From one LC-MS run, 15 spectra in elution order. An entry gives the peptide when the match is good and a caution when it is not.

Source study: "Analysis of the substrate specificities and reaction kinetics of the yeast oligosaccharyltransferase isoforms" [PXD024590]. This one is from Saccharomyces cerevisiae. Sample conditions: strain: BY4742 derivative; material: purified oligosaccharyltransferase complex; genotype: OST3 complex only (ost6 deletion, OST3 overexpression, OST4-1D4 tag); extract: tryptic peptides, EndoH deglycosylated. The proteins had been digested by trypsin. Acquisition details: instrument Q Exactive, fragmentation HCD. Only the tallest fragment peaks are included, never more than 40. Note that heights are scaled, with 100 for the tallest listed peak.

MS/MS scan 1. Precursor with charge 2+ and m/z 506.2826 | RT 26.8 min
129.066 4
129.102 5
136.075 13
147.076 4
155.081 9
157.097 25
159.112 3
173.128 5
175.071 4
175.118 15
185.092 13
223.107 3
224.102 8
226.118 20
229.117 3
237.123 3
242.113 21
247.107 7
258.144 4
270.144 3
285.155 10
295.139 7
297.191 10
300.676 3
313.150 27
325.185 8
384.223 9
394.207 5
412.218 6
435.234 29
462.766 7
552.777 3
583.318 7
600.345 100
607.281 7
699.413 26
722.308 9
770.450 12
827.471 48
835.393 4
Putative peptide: SPGAVPNTIR
Estimated probability: 99%
Explained intensity: 77%
From protein: Dolichyl-diphosphooligosaccharide--protein glycosyltransferase subunit WBP1 (WBP1, P33767)
Position in protein: 114-123
Species: Saccharomyces cerevisiae
What each peak is:
ion	m/z
y1	175.118
y5	600.345
y5²⁺	300.676
y6	699.413
y7	770.450
y8	827.471
y9²⁺	462.766
b2	185.092
b3	242.113
b4	313.150
b5	412.218
y5-NH3	583.318
b3-H2O	224.102
b4-H2O	295.139
b5-H2O	394.207
a2	157.097
a4	285.155
a5	384.223
internal-GA	129.066
internal-PG	155.081
internal-PGA	226.118
internal-PGAV	325.185

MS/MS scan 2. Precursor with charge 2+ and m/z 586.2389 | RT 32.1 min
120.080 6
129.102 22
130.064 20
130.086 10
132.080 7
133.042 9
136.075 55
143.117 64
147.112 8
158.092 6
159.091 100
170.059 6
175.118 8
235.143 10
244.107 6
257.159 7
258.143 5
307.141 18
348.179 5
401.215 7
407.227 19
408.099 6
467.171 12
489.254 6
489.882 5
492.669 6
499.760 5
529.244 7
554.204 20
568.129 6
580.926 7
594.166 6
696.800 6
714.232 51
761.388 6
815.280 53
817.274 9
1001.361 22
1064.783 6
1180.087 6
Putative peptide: GIWTC(+57.02)SC(+57.02)C(+57.02)K
Estimated probability: 99%
Explained intensity: 64%
From protein: Large ribosomal subunit protein eL43A (RPL43A, P0CX25)
Position in protein: 53-61
Species: Saccharomyces cerevisiae
What each peak is:
ion	m/z
y1	147.112
y2	307.141
y3	467.171
y4	554.204
y5	714.232
y6	815.280
y7	1001.361
y1-H2O	129.102
y1-NH3	130.086
y7-NH3²⁺	492.669
a2	143.117
internal-IWT	401.215
internal-C(+57.02)SC(+57.02)	408.099
internal-C(+57.02)SC(+57.02)C(+57.02)	568.129
immonium C(cam)	133.042
immonium W	159.091

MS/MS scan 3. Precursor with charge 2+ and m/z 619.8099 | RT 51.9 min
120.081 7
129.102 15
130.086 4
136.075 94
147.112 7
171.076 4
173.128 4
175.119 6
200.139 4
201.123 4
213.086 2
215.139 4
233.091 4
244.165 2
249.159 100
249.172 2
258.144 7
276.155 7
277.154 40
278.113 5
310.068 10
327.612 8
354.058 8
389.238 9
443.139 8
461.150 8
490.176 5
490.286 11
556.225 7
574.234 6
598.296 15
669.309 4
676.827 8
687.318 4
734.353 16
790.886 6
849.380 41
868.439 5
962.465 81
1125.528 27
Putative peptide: IYLDDETLEK
Estimated probability: 99%
Explained intensity: 77%
From protein: RNA-binding protein VTS1 (VTS1, Q08831)
Position in protein: 481-490
Species: Saccharomyces cerevisiae
What each peak is:
ion	m/z
y1	147.112
y2	276.155
y3	389.238
y4	490.286
y6	734.353
y7	849.380
y8	962.465
y9	1125.528
b2	277.154
y1-H2O	129.102
y1-NH3	130.086
y2-H2O	258.144
a2	249.159
internal-TL	215.139
internal-DDET	461.150
immonium Y	136.075

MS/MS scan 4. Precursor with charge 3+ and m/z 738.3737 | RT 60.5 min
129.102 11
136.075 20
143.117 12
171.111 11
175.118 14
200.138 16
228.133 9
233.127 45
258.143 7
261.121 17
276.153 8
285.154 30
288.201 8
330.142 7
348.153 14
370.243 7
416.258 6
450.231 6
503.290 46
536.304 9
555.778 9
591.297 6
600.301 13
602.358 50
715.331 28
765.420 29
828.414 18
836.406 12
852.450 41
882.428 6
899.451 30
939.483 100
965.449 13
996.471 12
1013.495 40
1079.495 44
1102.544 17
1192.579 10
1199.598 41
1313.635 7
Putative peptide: KNNAASELANPYSSYVSQIR with an M+1 precursor
Estimated probability: 99%
Explained intensity: 76%
From protein: Nucleoporin NUP60 (NUP60, P39705)
Position in protein: 287-306
Species: Saccharomyces cerevisiae
What each peak is:
ion	m/z
y1	175.118
y2	288.201
y3	416.258
y4	503.290
y5	602.358
y6	765.420
y7	852.450
y8	939.483
y9	1102.544
y10	1199.598
y10²⁺	600.301
y11	1313.635
b7	715.331
b8	828.414
b9	899.451
b9²⁺	450.231
b10	1013.495
b11²⁺	555.778
y10-H2O²⁺	591.297
b9-NH3	882.428
b10-NH3	996.471
internal-PY-CO	233.127
internal-PY	261.121
internal-PYS-H2O	330.142
internal-PYS	348.153
immonium Y	136.075

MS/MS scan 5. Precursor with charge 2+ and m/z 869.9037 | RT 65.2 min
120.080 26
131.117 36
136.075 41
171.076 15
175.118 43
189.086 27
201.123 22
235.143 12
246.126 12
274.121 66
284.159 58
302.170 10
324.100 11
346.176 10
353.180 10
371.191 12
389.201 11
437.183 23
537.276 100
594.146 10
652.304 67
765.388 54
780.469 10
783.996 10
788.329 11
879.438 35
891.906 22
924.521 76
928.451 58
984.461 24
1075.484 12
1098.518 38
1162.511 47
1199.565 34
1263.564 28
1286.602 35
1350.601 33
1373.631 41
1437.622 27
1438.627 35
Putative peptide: STLSSTSM(+15.99)YLDSFQR
Estimated probability: 99%
Explained intensity: 70%
From protein: RNA-binding protein VTS1 (VTS1, Q08831)
Position in protein: 134-148
Species: Saccharomyces cerevisiae
What each peak is:
ion	m/z
y1	175.118
y4	537.276
y5	652.304
y6	765.388
y7	928.451
y8	1075.484
y9	1162.511
y10	1263.564
y11	1350.601
y12	1437.622
b2	189.086
b3	302.170
b4	389.201
y9-CH4SO	1098.518
y10-CH4SO	1199.565
y11-CH4SO	1286.602
y12-CH4SO	1373.631
b2-H2O	171.076
b3-H2O	284.159
b4-H2O	371.191
internal-LS	201.123
immonium F	120.080
immonium Y	136.075
y12 iso1	1438.627

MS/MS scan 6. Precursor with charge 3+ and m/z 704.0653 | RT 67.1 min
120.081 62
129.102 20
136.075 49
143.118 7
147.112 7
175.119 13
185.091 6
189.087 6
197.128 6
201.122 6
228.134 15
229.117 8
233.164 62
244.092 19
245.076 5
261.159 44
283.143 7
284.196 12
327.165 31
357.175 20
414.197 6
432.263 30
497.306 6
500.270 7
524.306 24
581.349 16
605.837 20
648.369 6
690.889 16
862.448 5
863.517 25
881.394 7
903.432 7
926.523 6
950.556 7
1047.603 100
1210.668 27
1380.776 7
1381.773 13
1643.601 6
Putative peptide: LFLNELGIYPSPK(+57.02)GHVIR
Estimated probability: 60%
Alternative assignments: LFLNELGIYPSPKGH(+57.02)VIR, 15%
Localization is not certain.
What each peak is, taking the likeliest candidate:
ion	m/z
y1	175.119
y5	581.349
y7	863.517
y7²⁺	432.263
y8	950.556
y9	1047.603
y9²⁺	524.306
y10	1210.668
y10²⁺	605.837
y12	1380.776
y12²⁺	690.889
b2	261.159
a2	233.164
internal-PS	185.091
internal-LN	228.134
internal-NE	244.092
internal-LGI	284.196
internal-LNE	357.175
internal-NELG	414.197
immonium F	120.081
immonium Y	136.075

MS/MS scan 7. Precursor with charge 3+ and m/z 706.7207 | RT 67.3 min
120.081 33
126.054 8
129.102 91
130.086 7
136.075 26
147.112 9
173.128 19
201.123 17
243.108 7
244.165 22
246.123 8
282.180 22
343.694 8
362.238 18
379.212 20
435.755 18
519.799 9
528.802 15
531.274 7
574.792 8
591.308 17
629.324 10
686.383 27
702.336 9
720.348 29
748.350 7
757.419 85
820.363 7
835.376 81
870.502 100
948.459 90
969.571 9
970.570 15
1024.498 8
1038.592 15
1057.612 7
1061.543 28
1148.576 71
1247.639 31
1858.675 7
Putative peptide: KISNTAAALVSLLDENDSKK with an M+1 precursor
Estimated probability: 99%
Explained intensity: 83%
From protein: Nucleoporin NUP60 (NUP60, P39705)
Position in protein: 268-287
Species: Saccharomyces cerevisiae
What each peak is:
ion	m/z
y1	147.112
y3	362.238
y5	591.308
y6	720.348
y7	835.376
y8	948.459
y9	1061.543
y9²⁺	531.274
y10	1148.576
y10²⁺	574.792
y11	1247.639
b7	686.383
b7²⁺	343.694
b8	757.419
b8²⁺	379.212
b9	870.502
b9²⁺	435.755
b10	969.571
b11²⁺	528.802
y1-H2O	129.102
y1-NH3	130.086
y6-H2O	702.336
b11-H2O	1038.592
b11-H2O²⁺	519.799
internal-IS-CO	173.128
internal-IS	201.123
b10 iso1	970.570

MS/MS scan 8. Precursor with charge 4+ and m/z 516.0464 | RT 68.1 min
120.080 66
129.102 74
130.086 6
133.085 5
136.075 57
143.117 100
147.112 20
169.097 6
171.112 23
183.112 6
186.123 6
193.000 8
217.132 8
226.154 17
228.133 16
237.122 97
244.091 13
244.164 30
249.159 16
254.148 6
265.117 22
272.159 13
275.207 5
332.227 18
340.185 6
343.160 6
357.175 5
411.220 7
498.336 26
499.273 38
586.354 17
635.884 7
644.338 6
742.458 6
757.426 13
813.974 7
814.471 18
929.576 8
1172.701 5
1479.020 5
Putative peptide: GITYLNEVLEKDAAIVK(+57.02)K
Estimated probability: 50%
Alternative assignments: GITYLNEVLEK(+57.02)DAAIVKK, 20%
Localization is not certain.
What each peak is, taking the likeliest candidate:
ion	m/z
y1	147.112
y2	332.227
y8	929.576
y10²⁺	586.354
y11²⁺	635.884
y13²⁺	757.426
y14²⁺	813.974
b2	171.112
b3	272.159
y1-H2O	129.102
y1-NH3	130.086
b3-H2O	254.148
b6-H2O	644.338
a2	143.117
a3	244.164
internal-LN	228.133
internal-TY-CO	237.122
internal-NE	244.091
internal-TY	265.117
internal-NEV	343.160
internal-LNE	357.175
immonium Y	136.075

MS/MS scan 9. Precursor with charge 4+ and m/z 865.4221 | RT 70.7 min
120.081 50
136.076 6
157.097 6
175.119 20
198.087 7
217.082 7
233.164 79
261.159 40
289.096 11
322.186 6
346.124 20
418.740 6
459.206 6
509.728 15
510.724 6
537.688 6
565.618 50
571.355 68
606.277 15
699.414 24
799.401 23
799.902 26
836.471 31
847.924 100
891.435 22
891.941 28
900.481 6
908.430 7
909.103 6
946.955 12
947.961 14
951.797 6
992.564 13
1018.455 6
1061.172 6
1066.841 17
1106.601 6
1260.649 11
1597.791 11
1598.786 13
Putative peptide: FLTDEILNKDAQC(+57.02)QSPPC(+57.02)SFNGVHQPSLVR with an M+1 precursor
Estimated probability: 90%
Explained intensity: 86%
From protein: Guanosine-diphosphatase (GDA1, P32621)
Position in protein: 366-395
Species: Saccharomyces cerevisiae
What each peak is:
ion	m/z
y1	175.119
y5	571.355
y6	699.414
y7	836.471
y7²⁺	418.740
y9	992.564
y10	1106.601
y14	1597.791
y14²⁺	799.401
y15²⁺	847.924
y15³⁺	565.618
y16²⁺	891.435
b2	261.159
b5	606.277
b11	1260.649
y17-NH3²⁺	946.955
a2	233.164
internal-GV	157.097
internal-TD	217.082
internal-QC(+57.02)	289.096
internal-TDE	346.124
internal-LTDE	459.206
immonium F	120.081
y14²⁺ iso1	799.902
y16²⁺ iso1	891.941
y14 iso1	1598.786

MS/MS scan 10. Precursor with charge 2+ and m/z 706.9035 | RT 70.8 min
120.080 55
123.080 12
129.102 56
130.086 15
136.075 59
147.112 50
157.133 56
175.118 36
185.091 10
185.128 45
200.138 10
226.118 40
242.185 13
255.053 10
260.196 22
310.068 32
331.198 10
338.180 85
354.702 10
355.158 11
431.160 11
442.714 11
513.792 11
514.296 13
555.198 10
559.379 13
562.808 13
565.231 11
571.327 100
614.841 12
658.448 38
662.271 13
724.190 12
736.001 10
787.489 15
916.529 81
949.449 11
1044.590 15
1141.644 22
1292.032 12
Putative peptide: AISPQEEVSLVIK
Estimated probability: 99%
Explained intensity: 61%
From protein: Dolichyl-diphosphooligosaccharide--protein glycosyltransferase subunit 1 (OST1, P41543)
Position in protein: 122-134
Species: Saccharomyces cerevisiae
What each peak is:
ion	m/z
y1	147.112
y2	260.196
y5	559.379
y6	658.448
y7	787.489
y8	916.529
y9	1044.590
y10	1141.644
y10²⁺	571.327
y11²⁺	614.841
b2	185.128
y1-H2O	129.102
y1-NH3	130.086
y2-H2O	242.185
y9-H2O²⁺	513.792
y10-NH3²⁺	562.808
a2	157.133
internal-SP	185.091
internal-PQ	226.118
internal-PQE	355.158
y9-H2O²⁺ iso1	514.296

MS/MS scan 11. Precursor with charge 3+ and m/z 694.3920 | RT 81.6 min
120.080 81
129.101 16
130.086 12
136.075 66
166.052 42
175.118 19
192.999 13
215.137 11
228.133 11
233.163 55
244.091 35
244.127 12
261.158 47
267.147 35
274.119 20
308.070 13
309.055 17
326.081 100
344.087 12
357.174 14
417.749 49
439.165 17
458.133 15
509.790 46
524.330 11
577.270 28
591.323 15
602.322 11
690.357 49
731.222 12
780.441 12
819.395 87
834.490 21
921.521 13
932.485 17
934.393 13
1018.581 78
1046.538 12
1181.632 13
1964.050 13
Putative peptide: LFLNELGIYPSPK(+27.99)GHVIR
Estimated probability: 40%
What each peak is:
ion	m/z
y1	175.118
y4	524.330
y7	834.490
y7²⁺	417.749
y8	921.521
y9	1018.581
y9²⁺	509.790
y10	1181.632
y10²⁺	591.323
b2	261.158
a2	233.163
internal-LN	228.133
internal-NE	244.091
internal-LNE	357.174
immonium F	120.080
immonium Y	136.075

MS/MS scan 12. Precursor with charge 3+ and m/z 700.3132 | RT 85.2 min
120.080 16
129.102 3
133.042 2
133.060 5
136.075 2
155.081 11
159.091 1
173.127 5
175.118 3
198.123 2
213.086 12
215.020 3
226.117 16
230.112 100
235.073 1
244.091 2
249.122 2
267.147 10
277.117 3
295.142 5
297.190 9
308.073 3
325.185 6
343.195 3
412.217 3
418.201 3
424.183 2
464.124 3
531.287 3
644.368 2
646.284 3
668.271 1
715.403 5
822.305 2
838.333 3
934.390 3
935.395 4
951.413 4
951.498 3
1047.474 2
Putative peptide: FFENEGNILC(+57.02)M(+15.99)SSPGAVPN
Estimated probability: 90%
Explained intensity: 77%
From protein: Dolichyl-diphosphooligosaccharide--protein glycosyltransferase subunit WBP1 (WBP1, P33767)
Position in protein: 102-120
Species: Saccharomyces cerevisiae
What each peak is:
ion	m/z
y1	133.060
y2	230.112
b2	295.142
b3	424.183
b7	838.333
b8	951.413
y2-NH3	213.086
b8-NH3	934.390
b9-NH3	1047.474
a2	267.147
internal-PG	155.081
internal-PGA	226.117
internal-M(+15.99)S	235.073
internal-EN	244.091
internal-FE-CO	249.122
internal-FE	277.117
internal-C(+57.02)M(+15.99)	308.073
internal-PGAV	325.185
immonium F	120.080
immonium C(cam)	133.042

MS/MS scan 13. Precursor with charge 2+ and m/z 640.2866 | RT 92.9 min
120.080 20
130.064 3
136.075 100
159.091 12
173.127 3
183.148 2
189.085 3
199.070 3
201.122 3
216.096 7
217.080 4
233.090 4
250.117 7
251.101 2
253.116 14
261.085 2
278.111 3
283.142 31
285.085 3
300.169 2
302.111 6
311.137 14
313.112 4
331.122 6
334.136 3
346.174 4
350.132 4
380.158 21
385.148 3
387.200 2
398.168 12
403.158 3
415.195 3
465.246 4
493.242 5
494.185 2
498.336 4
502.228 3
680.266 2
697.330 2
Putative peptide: FYSLWDTNYA
Estimated probability: 45%
What each peak is:
ion	m/z
y2	253.116
b2	311.137
b3	398.168
b5	697.330
y3-NH3	350.132
b3-H2O	380.158
b4-H2O	493.242
a2	283.142
internal-SL-CO	173.127
internal-DT-CO	189.085
internal-DT-H2O	199.070
internal-SL	201.122
internal-TN	216.096
internal-DT	217.080
internal-YS-H2O	233.090
internal-NY-CO	250.117
internal-YS	251.101
internal-NY	278.111
internal-LW	300.169
internal-WD	302.111
internal-DTN-H2O	313.112
internal-DTN	331.122
internal-WDT-H2O	385.148
internal-SLW	387.200
internal-WDT	403.158
internal-LWD	415.195
internal-DTNY	494.185
internal-SLWD	502.228
immonium F	120.080
immonium Y	136.075
immonium W	159.091

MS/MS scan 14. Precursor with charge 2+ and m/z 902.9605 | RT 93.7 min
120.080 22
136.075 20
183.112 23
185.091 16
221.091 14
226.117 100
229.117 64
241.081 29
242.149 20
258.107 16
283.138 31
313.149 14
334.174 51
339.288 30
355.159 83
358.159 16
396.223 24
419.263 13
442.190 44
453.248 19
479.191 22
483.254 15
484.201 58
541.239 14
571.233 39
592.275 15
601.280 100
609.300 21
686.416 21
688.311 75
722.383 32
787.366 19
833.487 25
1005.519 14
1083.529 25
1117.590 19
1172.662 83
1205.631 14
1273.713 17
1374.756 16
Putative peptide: YGIIQFPNAISPQEEV
Estimated probability: 90%
Explained intensity: 55%
From protein: Dolichyl-diphosphooligosaccharide--protein glycosyltransferase subunit 1 (OST1, P41543)
Position in protein: 114-129
Species: Saccharomyces cerevisiae
What each peak is:
ion	m/z
y5	601.280
y6	688.311
y10	1083.529
b2	221.091
b3	334.174
b6	722.383
b10	1117.590
y2-H2O	229.117
y3-H2O	358.159
internal-PNA	283.138
internal-SPQ	313.149
internal-PQE	355.159
internal-PNAI	396.223
internal-SPQE	442.190
internal-PNAIS	483.254
internal-PQEE	484.201
immonium F	120.080
immonium Y	136.075

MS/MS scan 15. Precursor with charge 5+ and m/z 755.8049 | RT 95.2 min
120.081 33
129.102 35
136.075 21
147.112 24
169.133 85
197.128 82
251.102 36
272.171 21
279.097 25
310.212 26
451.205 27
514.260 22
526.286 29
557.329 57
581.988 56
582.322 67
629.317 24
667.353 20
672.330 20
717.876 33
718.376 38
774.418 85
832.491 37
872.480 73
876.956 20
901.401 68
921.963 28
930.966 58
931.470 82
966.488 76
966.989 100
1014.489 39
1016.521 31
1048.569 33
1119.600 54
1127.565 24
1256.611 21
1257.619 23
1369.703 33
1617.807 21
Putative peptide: IREDSANDLLELTFKDAVPVLTDVATDFKPELAK with an M+1 precursor
Estimated probability: 99%
Explained intensity: 89%
From protein: [NU+] prion formation protein 1 (NEW1, Q08972)
Position in protein: 294-327
Species: Saccharomyces cerevisiae
What each peak is:
ion	m/z
y1	147.112
y5	557.329
y7	832.491
y9	1048.569
y10	1119.600
y12²⁺	667.353
y13²⁺	717.876
y14²⁺	774.418
y16²⁺	872.480
y16³⁺	581.988
b4	514.260
b6	672.330
b8	901.401
b8²⁺	451.205
b9	1014.489
b10	1127.565
b11	1256.611
b12	1369.703
b14	1617.807
b16²⁺	930.966
b17²⁺	966.488
y1-H2O	129.102
b16-H2O²⁺	921.963
internal-VP-CO	169.133
internal-VP	197.128
internal-PVL	310.212
internal-PVLTD	526.286
immonium F	120.081
y16³⁺ iso1	582.322
y13²⁺ iso1	718.376
b16²⁺ iso1	931.470
b17²⁺ iso1	966.989
b11 iso1	1257.619